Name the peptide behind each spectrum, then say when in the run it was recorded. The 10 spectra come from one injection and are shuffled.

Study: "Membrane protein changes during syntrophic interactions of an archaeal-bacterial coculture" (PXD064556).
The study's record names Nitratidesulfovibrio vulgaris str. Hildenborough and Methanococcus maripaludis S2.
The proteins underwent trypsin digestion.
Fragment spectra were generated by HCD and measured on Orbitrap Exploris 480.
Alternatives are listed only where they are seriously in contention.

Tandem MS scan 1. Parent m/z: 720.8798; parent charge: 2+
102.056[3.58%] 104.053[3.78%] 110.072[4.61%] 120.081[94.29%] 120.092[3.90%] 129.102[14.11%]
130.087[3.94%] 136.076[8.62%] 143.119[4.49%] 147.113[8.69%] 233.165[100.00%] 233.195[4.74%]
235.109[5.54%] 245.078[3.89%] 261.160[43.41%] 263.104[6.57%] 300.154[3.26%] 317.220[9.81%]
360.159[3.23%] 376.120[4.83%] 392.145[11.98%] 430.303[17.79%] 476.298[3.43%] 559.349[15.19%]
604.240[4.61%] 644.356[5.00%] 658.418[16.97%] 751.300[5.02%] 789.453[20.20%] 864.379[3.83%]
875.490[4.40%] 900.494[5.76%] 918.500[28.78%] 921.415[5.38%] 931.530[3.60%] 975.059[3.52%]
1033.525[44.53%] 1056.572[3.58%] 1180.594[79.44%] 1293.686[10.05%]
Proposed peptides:
#1 FLFDEMVELGIK (confidence 99%)
Fragment assignments: y1+ at 147.113, y3+ at 317.220, y4+ at 430.303, y5+ at 559.349, y6+ at 658.418, y7+ at 789.453, y8+ at 918.500, y9+ at 1033.525, y10+ at 1180.594, y11+ at 1293.686, b2+ at 261.160, y1-H2O+ at 129.102, y1-NH3+ at 130.087, y8-H2O+ at 900.494, a2+ at 233.165, int FD-CO at 235.109, int DE at 245.078, int FD at 263.104, int ELG at 300.154, int EMV at 360.159, int DEM at 376.120, int FDE at 392.145, imm(E) at 102.056, imm(M) at 104.053, imm(F) at 120.081
tR = 47.5 min

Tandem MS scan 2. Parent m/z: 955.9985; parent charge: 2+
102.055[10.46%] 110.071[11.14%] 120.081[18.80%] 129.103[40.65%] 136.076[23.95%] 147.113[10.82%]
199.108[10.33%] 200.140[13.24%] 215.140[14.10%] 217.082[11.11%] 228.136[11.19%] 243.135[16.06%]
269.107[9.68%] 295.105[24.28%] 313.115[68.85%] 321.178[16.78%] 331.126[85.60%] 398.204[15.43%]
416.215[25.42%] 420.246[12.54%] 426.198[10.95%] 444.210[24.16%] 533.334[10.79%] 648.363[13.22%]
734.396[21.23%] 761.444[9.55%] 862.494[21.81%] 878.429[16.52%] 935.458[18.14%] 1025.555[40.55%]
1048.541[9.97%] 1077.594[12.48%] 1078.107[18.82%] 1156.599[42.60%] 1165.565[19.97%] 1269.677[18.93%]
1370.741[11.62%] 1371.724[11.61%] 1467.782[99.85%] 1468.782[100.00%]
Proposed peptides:
#1 ESNLPTLMYTLDIVSSK (confidence 99%)
Fragment assignments: y1+ at 147.113, y3+ at 321.178, y4+ at 420.246, y5+ at 533.334, y6+ at 648.363, y7+ at 761.444, y8+ at 862.494, y9+ at 1025.555, y10+ at 1156.599, y11+ at 1269.677, y12+ at 1370.741, y13+ at 1467.782, y13++ at 734.396, b2+ at 217.082, b3+ at 331.126, b4+ at 444.210, y1-H2O+ at 129.103, b3-H2O+ at 313.115, b4-H2O+ at 426.198, a1+ at 102.055, a4+ at 416.215, int PT at 199.108, int NL-CO at 200.140, int TL at 215.140, int NL at 228.136, imm(Y) at 136.076, y13+ isotope at 1468.782
tR = 46.3 min

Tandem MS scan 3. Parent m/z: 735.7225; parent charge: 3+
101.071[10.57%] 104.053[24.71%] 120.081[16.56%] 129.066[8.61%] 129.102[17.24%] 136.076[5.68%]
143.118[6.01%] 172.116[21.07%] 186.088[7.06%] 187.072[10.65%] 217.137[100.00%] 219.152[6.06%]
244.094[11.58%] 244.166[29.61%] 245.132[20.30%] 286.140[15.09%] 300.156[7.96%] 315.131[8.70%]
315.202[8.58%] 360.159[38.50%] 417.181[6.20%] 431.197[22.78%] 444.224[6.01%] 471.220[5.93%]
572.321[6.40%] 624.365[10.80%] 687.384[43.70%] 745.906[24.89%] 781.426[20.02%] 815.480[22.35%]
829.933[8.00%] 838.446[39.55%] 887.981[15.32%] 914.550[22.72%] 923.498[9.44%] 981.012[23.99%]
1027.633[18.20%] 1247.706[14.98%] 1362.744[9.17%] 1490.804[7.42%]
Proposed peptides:
#1 MIDAVNAGADGYIVKPFQAPK (confidence 99%)
Fragment assignments: y2+ at 244.166, y3+ at 315.202, y6+ at 687.384, y7+ at 815.480, y8+ at 914.550, y9+ at 1027.633, y11+ at 1247.706, y11++ at 624.365, y12+ at 1362.744, y14+ at 1490.804, y14++ at 745.906, y15++ at 781.426, y16++ at 838.446, y17++ at 887.981, y18++ at 923.498, y19++ at 981.012, b2+ at 245.132, b3+ at 360.159, b4+ at 431.197, y1-H2O+ at 129.102, y16-NH3++ at 829.933, a2+ at 217.137, int AG at 129.066, int NA at 186.088, int DA at 187.072, int GAD at 244.094, int DAV at 286.140, int IDA at 300.156, int AGAD at 315.131, int PFQA at 444.224, imm(Q) at 101.071, imm(M) at 104.053, imm(F) at 120.081, imm(Y) at 136.076
tR = 29.9 min

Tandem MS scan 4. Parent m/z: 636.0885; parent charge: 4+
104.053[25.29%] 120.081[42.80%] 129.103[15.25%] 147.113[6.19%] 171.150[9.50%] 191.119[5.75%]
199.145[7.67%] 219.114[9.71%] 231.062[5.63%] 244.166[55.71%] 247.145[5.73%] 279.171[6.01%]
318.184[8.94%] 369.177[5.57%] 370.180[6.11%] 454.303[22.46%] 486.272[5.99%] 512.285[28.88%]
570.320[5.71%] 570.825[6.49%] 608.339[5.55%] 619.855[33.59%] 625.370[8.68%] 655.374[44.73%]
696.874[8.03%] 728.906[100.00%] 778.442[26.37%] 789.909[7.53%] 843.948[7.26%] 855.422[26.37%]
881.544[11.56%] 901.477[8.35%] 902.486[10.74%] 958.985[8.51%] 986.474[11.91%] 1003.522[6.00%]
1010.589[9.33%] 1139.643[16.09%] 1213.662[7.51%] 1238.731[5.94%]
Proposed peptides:
#1 VVQNAIDDMVFAVEEGKEIPLPK (confidence 99%)
Fragment assignments: y1+ at 147.113, y2+ at 244.166, y4+ at 454.303, y8+ at 881.544, y9+ at 1010.589, y10+ at 1139.643, y10++ at 570.320, y11++ at 619.855, y12++ at 655.374, y13++ at 728.906, y13+++ at 486.272, y14++ at 778.442, y16++ at 901.477, y17++ at 958.985, b2+ at 199.145, b5+ at 512.285, b6+ at 625.370, b8+ at 855.422, b9+ at 986.474, y1-H2O+ at 129.103, b6-NH3+ at 608.339, a2+ at 171.150, int FA-CO at 191.119, int FA at 219.114, int DD at 231.062, int VF at 247.145, int VFA at 318.184, imm(M) at 104.053, imm(F) at 120.081, y10++ isotope at 570.825
tR = 46.1 min

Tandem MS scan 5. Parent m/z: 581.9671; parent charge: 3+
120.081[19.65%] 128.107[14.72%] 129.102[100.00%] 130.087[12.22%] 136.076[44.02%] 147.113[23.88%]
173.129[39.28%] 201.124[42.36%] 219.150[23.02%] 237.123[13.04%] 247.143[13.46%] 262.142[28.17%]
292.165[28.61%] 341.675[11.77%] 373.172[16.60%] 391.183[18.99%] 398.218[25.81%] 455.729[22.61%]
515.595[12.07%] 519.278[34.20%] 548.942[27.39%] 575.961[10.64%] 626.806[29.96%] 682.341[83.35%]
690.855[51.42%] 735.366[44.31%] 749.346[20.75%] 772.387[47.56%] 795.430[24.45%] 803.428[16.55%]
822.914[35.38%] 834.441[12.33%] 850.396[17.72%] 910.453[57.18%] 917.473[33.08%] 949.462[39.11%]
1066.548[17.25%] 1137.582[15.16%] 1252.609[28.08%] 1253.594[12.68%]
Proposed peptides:
#1 VTYKDAGVDIYKEDK (confidence 99%)
Fragment assignments: y1+ at 147.113, y2+ at 262.142, y3+ at 391.183, y4+ at 519.278, y5+ at 682.341, y5++ at 341.675, y6+ at 795.430, y6++ at 398.218, y7+ at 910.453, y7++ at 455.729, y9+ at 1066.548, y10+ at 1137.582, y11+ at 1252.609, y11++ at 626.806, y12++ at 690.855, y13++ at 772.387, y14++ at 822.914, y14+++ at 548.942, b2+ at 201.124, b7+ at 735.366, b8+ at 834.441, b9+ at 949.462, y1-H2O+ at 129.102, y1-NH3+ at 130.087, y3-H2O+ at 373.172, a2+ at 173.129, precursor-H2O+++ at 575.961, int YK at 292.165, imm(Y) at 136.076
tR = 17.2 min

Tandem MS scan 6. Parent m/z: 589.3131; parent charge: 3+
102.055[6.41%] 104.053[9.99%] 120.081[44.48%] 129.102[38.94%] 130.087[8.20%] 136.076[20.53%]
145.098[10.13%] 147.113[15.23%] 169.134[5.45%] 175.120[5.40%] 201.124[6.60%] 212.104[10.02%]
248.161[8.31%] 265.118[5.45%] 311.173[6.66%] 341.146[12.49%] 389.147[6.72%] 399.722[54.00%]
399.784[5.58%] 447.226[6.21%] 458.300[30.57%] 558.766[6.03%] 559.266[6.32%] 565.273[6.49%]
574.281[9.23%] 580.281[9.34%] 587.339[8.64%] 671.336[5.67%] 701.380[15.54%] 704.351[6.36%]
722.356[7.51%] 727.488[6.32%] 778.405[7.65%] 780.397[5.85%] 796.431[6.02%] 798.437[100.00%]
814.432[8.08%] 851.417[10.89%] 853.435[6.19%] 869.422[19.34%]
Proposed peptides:
#1 M(+15.99)KFGIEFVPNEPITK (confidence 99%)
Fragment assignments: y1+ at 147.113, y2+ at 248.161, y4+ at 458.300, y5+ at 587.339, y6+ at 701.380, y7+ at 798.437, y7++ at 399.722, b3++ at 212.104, b6+ at 722.356, b7+ at 869.422, y1-H2O+ at 129.102, y1-NH3+ at 130.087, b6-H2O+ at 704.351, b7-H2O+ at 851.417, int VPN at 311.173, int PNE at 341.146, int FGIE at 447.226, imm(E) at 102.055, imm(M) at 104.053, imm(F) at 120.081
tR = 31.8 min

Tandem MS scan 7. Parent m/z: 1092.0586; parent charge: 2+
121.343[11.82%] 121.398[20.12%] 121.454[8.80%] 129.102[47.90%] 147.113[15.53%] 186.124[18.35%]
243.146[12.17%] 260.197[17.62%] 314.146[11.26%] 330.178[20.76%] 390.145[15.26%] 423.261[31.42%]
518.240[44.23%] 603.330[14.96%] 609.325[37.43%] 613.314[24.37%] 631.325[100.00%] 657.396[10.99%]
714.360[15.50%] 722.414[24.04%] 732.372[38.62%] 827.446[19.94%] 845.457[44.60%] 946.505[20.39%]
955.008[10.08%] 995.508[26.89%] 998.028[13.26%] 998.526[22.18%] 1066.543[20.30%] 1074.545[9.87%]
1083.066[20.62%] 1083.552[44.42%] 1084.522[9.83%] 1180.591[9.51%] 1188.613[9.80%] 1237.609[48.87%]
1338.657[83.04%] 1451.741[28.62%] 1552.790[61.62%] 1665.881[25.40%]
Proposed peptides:
#1 GMSGGKITITGNAGSELGEYLK (confidence 99%)
Fragment assignments: y1+ at 147.113, y2+ at 260.197, y3+ at 423.261, y5+ at 609.325, y6+ at 722.414, y9+ at 995.508, y10+ at 1066.543, y11+ at 1180.591, y12+ at 1237.609, y13+ at 1338.657, y14+ at 1451.741, y15+ at 1552.790, y16+ at 1665.881, y20++ at 998.028, b5+ at 390.145, b6+ at 518.240, b7+ at 631.325, b8+ at 732.372, b9+ at 845.457, b10+ at 946.505, b13+ at 1188.613, y1-H2O+ at 129.102, b7-H2O+ at 613.314, b8-H2O+ at 714.360, b9-H2O+ at 827.446, a7+ at 603.330, precursor-NH3++ at 1083.552, int GK at 186.124, int GGK at 243.146, int SGGK at 330.178, y20++ isotope at 998.526
tR = 30.1 min

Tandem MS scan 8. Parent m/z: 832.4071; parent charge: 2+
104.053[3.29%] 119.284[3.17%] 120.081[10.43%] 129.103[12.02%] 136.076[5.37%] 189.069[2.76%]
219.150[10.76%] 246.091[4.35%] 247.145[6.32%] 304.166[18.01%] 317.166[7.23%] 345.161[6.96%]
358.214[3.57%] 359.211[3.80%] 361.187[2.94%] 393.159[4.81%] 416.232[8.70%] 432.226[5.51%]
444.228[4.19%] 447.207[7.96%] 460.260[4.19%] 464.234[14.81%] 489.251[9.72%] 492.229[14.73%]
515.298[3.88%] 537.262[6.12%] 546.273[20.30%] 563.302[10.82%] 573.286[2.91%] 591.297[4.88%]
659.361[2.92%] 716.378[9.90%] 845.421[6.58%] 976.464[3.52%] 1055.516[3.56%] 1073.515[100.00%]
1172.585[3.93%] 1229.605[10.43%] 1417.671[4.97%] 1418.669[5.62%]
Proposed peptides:
#1 VFGMGVPMEGLGGPMGK (confidence 99%)
Fragment assignments: y4+ at 432.226, y5+ at 489.251, y6+ at 546.273, y7+ at 659.361, y8+ at 716.378, y9+ at 845.421, y10+ at 976.464, y11+ at 1073.515, y11++ at 537.262, y12+ at 1172.585, y13+ at 1229.605, y15+ at 1417.671, b2+ at 247.145, b3+ at 304.166, b5+ at 492.229, b6+ at 591.297, y1-H2O+ at 129.103, y3-H2O+ at 317.166, b6-H2O+ at 573.286, a2+ at 219.150, a5+ at 464.234, a6+ at 563.302, int GM at 189.069, int GMG at 246.091, int GMGV at 345.161, int FGMG at 393.159, imm(M) at 104.053, imm(F) at 120.081, y15+ isotope at 1418.669
tR = 37.7 min

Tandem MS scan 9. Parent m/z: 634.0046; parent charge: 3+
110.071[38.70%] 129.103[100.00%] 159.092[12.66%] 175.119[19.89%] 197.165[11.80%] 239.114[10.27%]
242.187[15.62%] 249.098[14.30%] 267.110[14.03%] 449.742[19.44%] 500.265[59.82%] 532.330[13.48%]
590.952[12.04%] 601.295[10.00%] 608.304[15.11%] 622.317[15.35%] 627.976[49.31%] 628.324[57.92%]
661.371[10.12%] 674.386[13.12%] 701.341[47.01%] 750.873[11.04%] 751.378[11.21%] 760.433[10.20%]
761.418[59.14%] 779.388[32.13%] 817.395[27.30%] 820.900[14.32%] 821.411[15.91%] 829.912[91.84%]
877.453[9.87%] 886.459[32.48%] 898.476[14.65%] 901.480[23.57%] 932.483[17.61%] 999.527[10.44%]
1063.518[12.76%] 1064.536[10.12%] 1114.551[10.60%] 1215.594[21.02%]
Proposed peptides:
#1 KLTGVWTDTHSEELKR (confidence 99%)
Fragment assignments: y1+ at 175.119, y5+ at 674.386, y6+ at 761.418, y7+ at 898.476, y7++ at 449.742, y8+ at 999.527, y8++ at 500.265, y9+ at 1114.551, y10+ at 1215.594, y10++ at 608.304, y11++ at 701.341, y12++ at 750.873, y13++ at 779.388, y14++ at 829.912, y15++ at 886.459, b2+ at 242.187, b8+ at 901.480, y14-H2O++ at 820.900, y15-H2O++ at 877.453, precursor-NH3+++ at 628.324, int TH at 239.114, imm(H) at 110.071, imm(W) at 159.092, y12++ isotope at 751.378
tR = 16.2 min

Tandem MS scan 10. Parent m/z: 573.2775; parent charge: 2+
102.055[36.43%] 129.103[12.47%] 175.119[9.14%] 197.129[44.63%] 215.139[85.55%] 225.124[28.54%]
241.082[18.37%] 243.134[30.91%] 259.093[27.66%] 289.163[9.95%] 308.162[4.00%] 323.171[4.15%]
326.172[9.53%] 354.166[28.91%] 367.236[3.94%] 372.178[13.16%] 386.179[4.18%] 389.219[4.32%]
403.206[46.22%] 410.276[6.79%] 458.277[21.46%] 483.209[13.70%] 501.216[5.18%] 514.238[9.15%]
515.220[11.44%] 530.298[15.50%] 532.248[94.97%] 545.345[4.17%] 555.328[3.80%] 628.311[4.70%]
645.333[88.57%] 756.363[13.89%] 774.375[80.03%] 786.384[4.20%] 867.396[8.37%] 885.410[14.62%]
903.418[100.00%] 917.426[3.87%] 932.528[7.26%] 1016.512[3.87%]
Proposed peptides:
#1 ELEELENNR (confidence 99%)
Fragment assignments: y1+ at 175.119, y2+ at 289.163, y3+ at 403.206, y4+ at 532.248, y5+ at 645.333, y5++ at 323.171, y6+ at 774.375, y7+ at 903.418, y8+ at 1016.512, b2+ at 243.134, b3+ at 372.178, b4+ at 501.216, y3-NH3+ at 386.179, y4-H2O+ at 514.238, y4-NH3+ at 515.220, y5-NH3+ at 628.311, y6-H2O+ at 756.363, y7-H2O+ at 885.410, b2-H2O+ at 225.124, b3-H2O+ at 354.166, b4-H2O+ at 483.209, a1+ at 102.055, a2+ at 215.139, int EE-H2O at 241.082, int EE at 259.093
tR = 16.0 min